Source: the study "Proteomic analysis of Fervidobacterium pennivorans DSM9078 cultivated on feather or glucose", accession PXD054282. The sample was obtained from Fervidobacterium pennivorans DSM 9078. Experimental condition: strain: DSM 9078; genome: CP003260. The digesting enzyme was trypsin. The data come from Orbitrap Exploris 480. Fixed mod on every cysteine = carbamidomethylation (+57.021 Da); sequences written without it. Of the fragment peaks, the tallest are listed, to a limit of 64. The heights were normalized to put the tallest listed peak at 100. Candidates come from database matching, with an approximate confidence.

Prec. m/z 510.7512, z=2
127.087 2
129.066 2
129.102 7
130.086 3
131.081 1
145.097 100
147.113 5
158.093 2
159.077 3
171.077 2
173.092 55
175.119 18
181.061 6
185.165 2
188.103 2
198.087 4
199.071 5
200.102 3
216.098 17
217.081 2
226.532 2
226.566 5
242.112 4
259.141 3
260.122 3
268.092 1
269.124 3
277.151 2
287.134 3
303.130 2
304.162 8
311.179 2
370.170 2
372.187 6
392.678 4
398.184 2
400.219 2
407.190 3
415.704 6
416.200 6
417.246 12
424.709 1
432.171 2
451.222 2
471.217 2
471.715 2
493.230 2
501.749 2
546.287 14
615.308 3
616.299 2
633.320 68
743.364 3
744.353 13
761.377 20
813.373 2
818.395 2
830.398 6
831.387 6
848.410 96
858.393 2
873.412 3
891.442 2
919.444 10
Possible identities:
- TASQSEIER	99%
Share of listed intensity explained: 86%
Backbone bonds with an ion: 8 of 8
Protein match: CheY-like receiver domain-containing protein (Ferpe_1330, H9UD14)
Species: Fervidobacterium pennivorans
What each peak is: {"175.12": "y1", "304.16": "y2", "417.25": "y3", "546.29": "y4", "633.32": "y5", "761.38": "y6", "848.41": "y7", "424.71": "y7(2+)", "919.44": "y8", "173.09": "b2", "260.12": "b3", "158.09": "y1-17", "287.13": "y2-17", "400.22": "y3-17", "615.31": "y5-18", "616.30": "y5-17", "743.36": "y6-18", "744.35": "y6-17", "372.19": "y6-18(2+)", "830.40": "y7-18", "831.39": "y7-17", "415.70": "y7-18(2+)", "451.22": "y8-18(2+)", "242.11": "b3-18", "370.17": "b4-18", "145.10": "a2", "501.75": "prec-18(2+)", "131.08": "int(AS-28)", "159.08": "int(AS)", "188.10": "int(SQ-28)", "198.09": "int(SQ-18)", "199.07": "int(SE-18)", "216.10": "int(SQ)", "217.08": "int(SE)", "303.13": "int(SQS)", "432.17": "int(SQSE)"}